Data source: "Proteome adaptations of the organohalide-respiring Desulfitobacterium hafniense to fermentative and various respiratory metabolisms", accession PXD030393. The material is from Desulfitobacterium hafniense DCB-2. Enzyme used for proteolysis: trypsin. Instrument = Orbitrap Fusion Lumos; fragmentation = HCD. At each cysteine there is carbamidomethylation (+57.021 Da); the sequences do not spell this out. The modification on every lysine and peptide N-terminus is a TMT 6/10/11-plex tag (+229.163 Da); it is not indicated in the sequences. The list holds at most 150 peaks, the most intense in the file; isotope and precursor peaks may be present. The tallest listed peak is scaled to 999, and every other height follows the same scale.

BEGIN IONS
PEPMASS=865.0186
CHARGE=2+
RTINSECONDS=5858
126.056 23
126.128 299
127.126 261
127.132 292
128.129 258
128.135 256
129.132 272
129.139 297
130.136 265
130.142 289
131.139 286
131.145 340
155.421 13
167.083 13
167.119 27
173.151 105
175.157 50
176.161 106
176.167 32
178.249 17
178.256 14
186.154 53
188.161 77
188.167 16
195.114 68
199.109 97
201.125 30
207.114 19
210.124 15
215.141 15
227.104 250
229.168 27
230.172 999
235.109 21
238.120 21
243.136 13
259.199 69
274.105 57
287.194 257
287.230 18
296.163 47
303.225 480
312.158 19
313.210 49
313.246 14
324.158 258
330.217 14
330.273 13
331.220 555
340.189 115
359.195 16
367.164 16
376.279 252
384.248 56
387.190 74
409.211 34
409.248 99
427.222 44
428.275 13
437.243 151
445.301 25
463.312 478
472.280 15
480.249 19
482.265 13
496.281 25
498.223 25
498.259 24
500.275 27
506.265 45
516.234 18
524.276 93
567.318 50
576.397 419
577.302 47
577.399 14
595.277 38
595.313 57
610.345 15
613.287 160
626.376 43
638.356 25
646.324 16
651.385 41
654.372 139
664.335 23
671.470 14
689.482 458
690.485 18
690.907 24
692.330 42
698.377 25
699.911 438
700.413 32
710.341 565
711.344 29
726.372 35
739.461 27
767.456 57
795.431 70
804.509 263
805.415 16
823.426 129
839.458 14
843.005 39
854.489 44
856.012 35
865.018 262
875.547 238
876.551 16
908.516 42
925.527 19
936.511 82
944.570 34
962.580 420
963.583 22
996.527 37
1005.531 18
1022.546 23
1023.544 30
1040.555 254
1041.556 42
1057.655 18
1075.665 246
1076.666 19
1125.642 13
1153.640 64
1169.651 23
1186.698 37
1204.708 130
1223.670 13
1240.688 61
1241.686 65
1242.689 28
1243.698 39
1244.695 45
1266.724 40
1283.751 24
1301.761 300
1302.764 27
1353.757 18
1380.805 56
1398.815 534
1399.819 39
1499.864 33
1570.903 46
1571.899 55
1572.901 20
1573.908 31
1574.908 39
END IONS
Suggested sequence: TPPELSADILSK
Reliability: 0.99
Modifications: only the fixed ones; Formula: C72[13C]8H135N15[15N]2O24; Precursor error: +8.8 ppm; Share of listed intensity explained: 79%; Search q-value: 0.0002; From protein: Cell shape-determining protein MreB (mreB, B8FZ06); Location: 269-280; Species: Desulfitobacterium hafniense; Neutral mass: 1728.023 Da; Order not shown by the fragments: none
Interpreted peaks: 376.279: y1, 463.312: y2, 576.397: y3, 689.482: y4, 804.509: y5, 875.547: y6, 962.580: y7, 1075.665: y8, 1204.708: y9, 1301.761: y10, 651.385: y10 2+, 1398.815: y11, 699.911: y11 2+, 331.220: b1, 428.275: b2, 654.372: b4, 767.456: b5, 854.489: b6, 925.527: b7, 1040.555: b8, 1153.640: b9, 1266.724: b10, 1353.757: b11, 445.301: y2-H2O, 671.470: y4-H2O, 944.570: y7-H2O, 1057.655: y8-H2O, 1186.698: y9-H2O, 1283.751: y10-H2O, 1380.805: y11-H2O, 690.907: y11-H2O 2+, 1022.546: b8-H2O, 303.225: a1, 626.376: a4, 739.461: a5, 1125.642: a9, 856.012: parent-H2O 2+, 865.018: parent 2+, 167.119: internal PP-CO, 195.114: internal PP, 199.109: internal PE-CO, 201.125: internal LS, 215.141: internal EL-CO, 227.104: internal PE, 243.136: internal EL, 274.105: internal SAD, 324.158: internal PPE, 340.189: internal PEL, 387.190: internal LSAD, 427.222: internal PELS, 437.243: internal PPEL, 498.259: internal PELSA, 524.276: internal PPELS, 595.313: internal PPELSA, 613.287: internal PELSAD, 230.172: whole tag, 126.128: reporter, 127.126: reporter, 127.132: reporter, 128.129: reporter, 128.135: reporter, 129.132: reporter, 129.139: reporter, 130.136: reporter, 130.142: reporter, 131.139: reporter, 131.145: reporter, 577.399: y3 isotope, 690.485: y4 isotope, 700.413: y11 2+ isotope, 876.551: y6 isotope, 963.583: y7 isotope, 1023.544: b8-H2O isotope, 1041.556: b8 isotope, 1076.666: y8 isotope, 1302.764: y10 isotope, 1399.819: y11 isotope